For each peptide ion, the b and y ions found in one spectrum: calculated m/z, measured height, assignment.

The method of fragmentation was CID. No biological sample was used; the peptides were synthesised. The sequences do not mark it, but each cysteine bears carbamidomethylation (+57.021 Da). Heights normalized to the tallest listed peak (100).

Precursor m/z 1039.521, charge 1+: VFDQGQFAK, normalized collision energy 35
362.171=3 [b3]
365.218=10 [y3]
490.230=5 [b4]
493.277=8 [y4]
547.251=5 [b5]
550.298=29 [y5]
675.310=16 [b6]
678.357=100 [y6]
793.384=43 [y7]
822.378=22 [b7]
893.415=23 [b8]
940.452=10 [y8]

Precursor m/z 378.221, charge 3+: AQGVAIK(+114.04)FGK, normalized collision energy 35
147.113=3 [y1]
200.103=28 [b2]
204.134=13 [y2]
257.124=3 [b3]
297.174=20 [y4²⁺]
351.203=83 [y3]
353.716=14 [y5²⁺]
356.193=9 [b4]
389.235=20 [y6²⁺]
391.730=5 [b7²⁺]
427.230=25 [b5]
438.769=8 [y7²⁺]
467.279=100 [y8²⁺]
531.309=7 [y9²⁺]
540.314=13 [b6]
593.341=32 [y4]
706.425=4 [y5]
777.462=6 [y6]

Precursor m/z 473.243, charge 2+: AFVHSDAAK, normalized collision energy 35
147.113=4 [y1]
218.150=3 [y2]
219.113=38 [b2]
289.187=27 [y3]
314.656=30 [y6²⁺]
318.181=7 [b3]
364.190=100 [y7²⁺]
404.214=5 [y4]
437.725=29 [y8²⁺]
455.240=34 [b4]
491.246=43 [y5]
542.272=3 [b5]
628.305=91 [y6]
657.299=30 [b6]
727.373=48 [y7]
728.336=21 [b7]
799.373=19 [b8]

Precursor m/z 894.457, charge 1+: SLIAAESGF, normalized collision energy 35
310.140=3 [y3]
314.207=6 [b3]
385.245=11 [b4]
439.182=8 [y4]
456.282=14 [b5]
510.219=21 [y5]
581.257=14 [y6]
585.324=71 [b6]
672.356=70 [b7]
694.341=25 [y7]
729.378=100 [b8]

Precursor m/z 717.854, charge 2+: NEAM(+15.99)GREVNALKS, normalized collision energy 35
234.145=6 [y2]
315.130=3 [b3]
347.229=3 [y3]
418.266=6 [y4]
509.225=8 [b9²⁺]
532.309=6 [y5]
544.743=31 [b10²⁺]
560.793=6 [y10²⁺]
596.311=17 [y11²⁺]
601.285=8 [b11²⁺]
631.377=6 [y6]
665.333=6 [b12²⁺]
675.288=3 [b6]
804.331=6 [b7]
903.399=14 [b8]
973.543=6 [y9]
1017.442=11 [b9]
1088.479=28 [b10]
1120.578=6 [y10]
1201.563=100 [b11]

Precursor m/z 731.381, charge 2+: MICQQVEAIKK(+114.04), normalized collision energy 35
245.132=11 [b2]
261.156=100 [y1]
389.251=44 [y2]
401.245=5 [y6²⁺]
405.162=4 [b3]
465.274=4 [y7²⁺]
502.335=79 [y3]
529.304=19 [y8²⁺]
573.372=22 [y4]
601.307=16 [b10²⁺]
609.319=17 [y9²⁺]
661.280=8 [b5]
665.861=44 [y10²⁺]
702.414=68 [y5]
801.483=10 [y6]
889.391=8 [b7]
929.541=3 [y7]
960.428=28 [b8]
1057.600=8 [y8]
1073.512=65 [b9]
1201.607=83 [b10]
1217.631=14 [y9]

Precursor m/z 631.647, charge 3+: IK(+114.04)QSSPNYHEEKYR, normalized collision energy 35
242.648=4 [b3²⁺]
286.164=4 [b4²⁺]
338.182=4 [y2]
356.229=12 [b2]
431.214=10 [y6²⁺]
466.277=6 [y3]
484.288=13 [b3]
512.746=6 [y7²⁺]
516.759=2 [b8²⁺]
569.767=2 [y8²⁺]
571.320=5 [b4]
585.289=5 [b9²⁺]
595.320=10 [y4]
618.294=25 [y9²⁺]
649.810=3 [b10²⁺]
658.352=5 [b5]
661.810=19 [y10²⁺]
705.326=40 [y11²⁺]
714.331=3 [b11²⁺]
724.362=10 [y5]
769.355=100 [y12²⁺]
778.379=4 [b12²⁺]
859.910=7 [b13²⁺]
861.421=8 [y6]
869.448=3 [b7]
890.424=17 [y13²⁺]
1024.485=2 [y7]
1032.511=4 [b8]

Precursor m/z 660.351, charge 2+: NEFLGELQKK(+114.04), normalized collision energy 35
244.093=22 [b2]
261.156=22 [y1]
389.251=23 [y2]
391.161=68 [b3]
465.274=2 [y7²⁺]
504.245=22 [b4]
517.309=19 [y3]
530.277=2 [b9²⁺]
538.809=32 [y8²⁺]
561.267=6 [b5]
603.330=70 [y9²⁺]
630.393=32 [y4]
690.309=9 [b6]
759.436=16 [y5]
803.393=11 [b7]
816.457=100 [y6]
929.541=48 [y7]
931.452=27 [b8]
1059.547=21 [b9]
1076.610=27 [y8]

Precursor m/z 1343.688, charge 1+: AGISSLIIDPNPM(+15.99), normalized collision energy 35
474.202=60 [y4]
529.298=10 [b6]
589.229=58 [y5]
642.382=28 [b7]
702.313=28 [y6]
755.466=26 [b8]
815.397=16 [y7]
870.493=99 [b9]
928.481=5 [y8]
967.546=3 [b10]
1015.513=4 [y9]
1081.589=100 [b11]
1102.545=11 [y10]
1178.642=12 [b12]
1215.629=3 [y11]
1272.650=2 [y12]

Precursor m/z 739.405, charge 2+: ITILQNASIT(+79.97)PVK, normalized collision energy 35
215.139=4 [b2]
246.181=2 [y2]
328.223=21 [b3]
343.234=31 [y3]
362.686=2 [y6²⁺]
398.204=5 [y7²⁺]
441.307=22 [b4]
455.226=7 [y8²⁺]
519.255=15 [y9²⁺]
524.248=98 [y4]
569.366=21 [b5]
575.797=21 [y10²⁺]
632.339=100 [y11²⁺]
637.332=52 [y5]
682.863=42 [y12²⁺]
683.409=49 [b6]
724.364=78 [y6]
754.446=13 [b7]
795.401=44 [y7]
841.478=5 [b8]
909.444=92 [y8]
954.562=24 [b9]
1037.503=35 [y9]
1135.576=3 [b10]
1150.587=69 [y10]
1263.671=19 [y11]
1331.697=12 [b12]
1364.719=2 [y12]

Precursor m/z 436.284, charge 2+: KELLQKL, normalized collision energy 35
132.102=9 [y1]
242.660=13 [b4²⁺]
258.145=17 [b2]
260.197=43 [y2]
370.737=22 [b6²⁺]
371.229=91 [b3]
372.237=9 [y6²⁺]
388.255=13 [y3]
484.313=43 [b4]
501.340=26 [y4]
612.372=61 [b5]
614.424=70 [y5]
740.466=48 [b6]
743.466=100 [y6]